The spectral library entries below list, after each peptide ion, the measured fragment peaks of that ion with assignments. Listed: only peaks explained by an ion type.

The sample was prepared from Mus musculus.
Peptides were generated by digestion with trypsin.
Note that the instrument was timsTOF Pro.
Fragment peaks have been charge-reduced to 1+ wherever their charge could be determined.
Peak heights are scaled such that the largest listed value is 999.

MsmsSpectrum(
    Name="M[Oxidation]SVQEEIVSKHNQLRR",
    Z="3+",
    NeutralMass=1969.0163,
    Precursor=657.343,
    mz=[270.142, 334.139, 335.185, 412.231, 546.300, 560.812, 569.335, 591.239, 1250.745, 1379.774, 1508.824, 1618.857, 1636.883, 1718.943, 1735.953, 1804.970, 1822.952, 1970.016],
    h=[29, 18, 19, 44, 22, 17, 50, 45, 20, 140, 299, 195, 576, 27, 244, 55, 29, 999],
    annotation=["b3-CH4SO", "b3", "y5-NH3^2", "y6^2", "y13^3", "y9-NH3^2", "y9^2", "b5", "y10", "y11", "y12", "y13-H2O", "y13", "y14-NH3", "y14", "y15-H2O", "y15", "p"]
)
Confidence: 99%